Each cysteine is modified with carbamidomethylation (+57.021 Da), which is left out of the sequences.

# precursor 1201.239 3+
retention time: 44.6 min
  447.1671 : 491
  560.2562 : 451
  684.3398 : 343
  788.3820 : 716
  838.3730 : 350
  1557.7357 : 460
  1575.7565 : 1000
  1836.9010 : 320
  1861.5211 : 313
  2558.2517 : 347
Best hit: SMNNIYNVNNINNIFNFPADLNNLYNNHYK
Estimated probability: 60%
Close rivals: something else - 40%
What each peak is:
- b(4), 447.1671
- b(5), 560.2562
- y(13)^2, 788.3820
- y(6), 838.3730
- y(13)-H2O, 1557.7357
- y(13), 1575.7565
- y(15), 1836.9010

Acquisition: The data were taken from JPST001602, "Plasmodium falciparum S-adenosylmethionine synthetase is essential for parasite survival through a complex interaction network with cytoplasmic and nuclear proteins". Sample conditions: organism: Plasmodium falciparum; strain: NF54; extract: streptavidin pull-down of biotinylated proteins; method: nanoLC-MS/MS Orbitrap Exploris 480 DDA positive mode. The protein sample was treated with trypsin for digestion. Fragmented by HCD.